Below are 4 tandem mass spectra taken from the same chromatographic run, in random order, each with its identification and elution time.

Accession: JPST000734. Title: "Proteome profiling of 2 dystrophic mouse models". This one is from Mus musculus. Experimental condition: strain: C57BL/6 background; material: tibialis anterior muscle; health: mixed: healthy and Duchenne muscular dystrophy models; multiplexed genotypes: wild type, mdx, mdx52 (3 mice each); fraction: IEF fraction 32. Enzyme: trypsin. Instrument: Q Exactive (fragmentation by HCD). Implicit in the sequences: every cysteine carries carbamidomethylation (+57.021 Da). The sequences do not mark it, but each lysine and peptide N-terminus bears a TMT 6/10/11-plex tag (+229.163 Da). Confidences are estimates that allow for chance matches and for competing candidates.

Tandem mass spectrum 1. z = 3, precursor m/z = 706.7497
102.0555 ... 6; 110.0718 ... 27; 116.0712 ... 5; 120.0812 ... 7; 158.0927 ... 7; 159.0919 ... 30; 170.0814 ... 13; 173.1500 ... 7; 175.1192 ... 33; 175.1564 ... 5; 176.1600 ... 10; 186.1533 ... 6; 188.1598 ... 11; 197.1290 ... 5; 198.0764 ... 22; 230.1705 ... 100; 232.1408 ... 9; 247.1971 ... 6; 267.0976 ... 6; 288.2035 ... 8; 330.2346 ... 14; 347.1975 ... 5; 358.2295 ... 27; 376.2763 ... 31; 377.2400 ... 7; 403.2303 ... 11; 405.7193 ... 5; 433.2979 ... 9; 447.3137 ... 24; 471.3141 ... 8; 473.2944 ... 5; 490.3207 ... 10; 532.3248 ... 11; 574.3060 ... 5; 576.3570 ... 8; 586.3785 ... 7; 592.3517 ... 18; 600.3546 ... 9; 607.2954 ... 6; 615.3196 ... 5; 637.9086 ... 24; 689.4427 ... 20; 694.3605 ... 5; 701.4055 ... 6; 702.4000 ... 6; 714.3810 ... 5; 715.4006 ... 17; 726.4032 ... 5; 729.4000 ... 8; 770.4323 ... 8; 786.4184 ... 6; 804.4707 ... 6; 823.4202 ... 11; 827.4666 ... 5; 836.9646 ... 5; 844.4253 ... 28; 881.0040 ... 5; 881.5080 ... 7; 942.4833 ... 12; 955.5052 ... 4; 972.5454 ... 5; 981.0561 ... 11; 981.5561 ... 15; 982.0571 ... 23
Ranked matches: {"QLEEDIKDLEAK": 0.99}
Ions assigned: intact tag 230.1705; y1 376.2763; b5 844.4253; b1 358.2295; y2 447.3137; y7^2 637.9086; y4 689.4427; b8^2 715.4006; a1 330.2346; b3 600.3546; b2 471.3141; b4 729.4000; y3 576.3570; y11^2 M+1 881.5080; int(DIK) 586.3785; imm(E) 102.0555; a4 701.4055; y5 804.4707; y11^2 881.0040; b10-H2O^2 827.4666
Recorded at 48.0 min

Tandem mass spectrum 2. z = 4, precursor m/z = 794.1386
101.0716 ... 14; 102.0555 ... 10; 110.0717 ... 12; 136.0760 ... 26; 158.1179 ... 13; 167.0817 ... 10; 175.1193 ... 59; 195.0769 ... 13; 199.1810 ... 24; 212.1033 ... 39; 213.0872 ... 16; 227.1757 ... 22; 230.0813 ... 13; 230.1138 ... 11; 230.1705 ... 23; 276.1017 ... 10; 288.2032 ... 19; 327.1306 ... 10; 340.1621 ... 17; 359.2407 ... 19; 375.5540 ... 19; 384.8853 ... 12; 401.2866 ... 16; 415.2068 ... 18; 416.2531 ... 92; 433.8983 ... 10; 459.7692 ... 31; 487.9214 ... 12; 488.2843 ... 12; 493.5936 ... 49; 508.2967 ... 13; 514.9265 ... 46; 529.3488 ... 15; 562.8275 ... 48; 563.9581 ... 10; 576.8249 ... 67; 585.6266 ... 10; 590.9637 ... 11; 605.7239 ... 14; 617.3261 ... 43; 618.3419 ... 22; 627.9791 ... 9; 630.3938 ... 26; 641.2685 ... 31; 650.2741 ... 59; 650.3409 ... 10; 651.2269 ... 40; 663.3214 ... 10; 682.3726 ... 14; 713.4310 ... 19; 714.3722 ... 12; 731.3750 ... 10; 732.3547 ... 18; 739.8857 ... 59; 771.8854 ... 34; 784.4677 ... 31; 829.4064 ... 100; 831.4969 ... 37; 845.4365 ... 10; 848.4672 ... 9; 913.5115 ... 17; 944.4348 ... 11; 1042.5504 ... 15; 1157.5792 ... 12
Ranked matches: {"EKDSPHM(ox)QDPNQADEEAM(ox)TQIIR": 0.99}
Ions assigned: b3^2 416.2531; b6^2 576.8249; y1 175.1193; b9^3 514.9265; b3 831.4969; b9^2 771.8854; y7-CH4SO 784.4677; b4^2 459.7692; y5 630.3938; intact tag 230.1705; y2 288.2032; y6-CH4SO 713.4310; int(PNQ) 340.1621; y8-CH4SO 913.5115; y3 401.2866; y4 529.3488; y9-CH4SO 1042.5504; imm(Q) 101.0716; b5^2 508.2967; imm(H) 110.0717; b6^3 384.8853; y10-CH4SO 1157.5792; b8^2 714.3722; imm(E) 102.0555; b7^3 433.8983; int(DPN) 327.1306; b7^2 650.3409; b12^3 627.9791; y7 848.4672
Recorded at 27.5 min

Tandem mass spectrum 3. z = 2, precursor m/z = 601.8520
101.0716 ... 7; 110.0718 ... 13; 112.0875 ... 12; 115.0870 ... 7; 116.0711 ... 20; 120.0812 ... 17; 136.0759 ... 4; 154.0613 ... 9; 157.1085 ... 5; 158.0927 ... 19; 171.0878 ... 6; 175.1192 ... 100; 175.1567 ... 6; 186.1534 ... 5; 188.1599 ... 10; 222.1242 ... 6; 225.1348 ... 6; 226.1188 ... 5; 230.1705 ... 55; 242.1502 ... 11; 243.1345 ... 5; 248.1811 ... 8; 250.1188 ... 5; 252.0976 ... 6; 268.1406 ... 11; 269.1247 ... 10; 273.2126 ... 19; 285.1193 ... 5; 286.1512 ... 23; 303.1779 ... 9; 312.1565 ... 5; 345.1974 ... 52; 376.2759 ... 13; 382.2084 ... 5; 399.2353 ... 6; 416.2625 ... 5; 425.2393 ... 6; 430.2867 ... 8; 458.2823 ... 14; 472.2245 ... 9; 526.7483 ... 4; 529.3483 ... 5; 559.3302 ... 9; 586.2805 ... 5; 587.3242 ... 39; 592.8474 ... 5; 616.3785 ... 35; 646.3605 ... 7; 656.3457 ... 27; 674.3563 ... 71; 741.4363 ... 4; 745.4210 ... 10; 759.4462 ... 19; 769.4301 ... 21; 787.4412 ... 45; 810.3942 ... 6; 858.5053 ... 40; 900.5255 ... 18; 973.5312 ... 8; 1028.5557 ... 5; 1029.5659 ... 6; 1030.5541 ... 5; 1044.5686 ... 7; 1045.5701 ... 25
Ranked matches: {"DLESLIQR": 0.99}
Ions assigned: y1 175.1192; b4 674.3563; intact tag 230.1705; b1 345.1974; b5 787.4412; y7 858.5053; b3 587.3242; y5 616.3785; b4-H2O 656.3457; y2-NH3 286.1512; b5-H2O 769.4301; y1-NH3 158.0927; a5 759.4462; b6 900.5255; b2 458.2823; imm(R-NH3) 112.0875; int(IQ) 242.1502; y6 745.4210; y2 303.1779; a3 559.3302; a2 430.2867; a4 646.3605; imm(Q) 101.0716; y3-NH3 399.2353; int(LE) 243.1345; precursor-H2O^2 592.8474; y1-H2O 157.1085; y4 529.3483; y3 416.2625
Recorded at 47.9 min

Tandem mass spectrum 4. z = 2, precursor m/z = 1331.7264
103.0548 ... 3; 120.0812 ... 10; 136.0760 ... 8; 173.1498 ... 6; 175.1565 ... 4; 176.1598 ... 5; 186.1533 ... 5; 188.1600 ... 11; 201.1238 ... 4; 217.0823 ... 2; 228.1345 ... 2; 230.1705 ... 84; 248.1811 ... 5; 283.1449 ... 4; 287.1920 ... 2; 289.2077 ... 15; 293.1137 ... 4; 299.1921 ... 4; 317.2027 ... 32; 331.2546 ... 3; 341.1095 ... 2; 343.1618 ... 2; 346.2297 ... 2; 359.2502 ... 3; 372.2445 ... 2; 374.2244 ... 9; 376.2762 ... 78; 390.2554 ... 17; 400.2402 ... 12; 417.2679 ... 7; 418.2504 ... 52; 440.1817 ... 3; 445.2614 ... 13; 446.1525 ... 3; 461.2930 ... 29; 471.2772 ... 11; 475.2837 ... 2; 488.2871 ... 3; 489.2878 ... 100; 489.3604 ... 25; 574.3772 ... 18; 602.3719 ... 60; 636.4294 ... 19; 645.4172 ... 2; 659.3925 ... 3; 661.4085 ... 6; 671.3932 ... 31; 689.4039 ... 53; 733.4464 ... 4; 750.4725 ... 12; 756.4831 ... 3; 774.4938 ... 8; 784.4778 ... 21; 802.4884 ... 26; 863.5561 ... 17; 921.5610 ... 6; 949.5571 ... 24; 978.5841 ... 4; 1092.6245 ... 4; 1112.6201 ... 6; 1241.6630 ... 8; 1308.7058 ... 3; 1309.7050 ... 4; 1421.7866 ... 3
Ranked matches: {"STAISLFYELSENDLNFIK": 0.99}
Ions assigned: b3 489.2878; intact tag 230.1705; y1 376.2762; b4 602.3719; b5 689.4039; b2 418.2504; b1 317.2027; b5-H2O 671.3932; a3 461.2930; b6 802.4884; y2 489.3604; b7 949.5571; b6-H2O 784.4778; y3 636.4294; a4 574.3772; y5 863.5561; a2 390.2554; a1 289.2077; y4 750.4725; b2-H2O 400.2402; b3-H2O 471.2772; imm(F) 120.0812; b9 1241.6630; imm(Y) 136.0760; a6 774.4938; a5 661.4085; b8 1112.6201; a7 921.5610; y7 1092.6245; y9 M+1 1309.7050; int(YE) 293.1137; y6 978.5841; int(IS) 201.1238; y4-NH3 733.4464; int(SEND) 446.1525; y9 1308.7058; y1-NH3 359.2502; int(LNFI) 488.2871; int(FYE) 440.1817; y10 1421.7866; int(NDL) 343.1618; int(SE) 217.0823; int(LN) 228.1345
Recorded at 61.1 min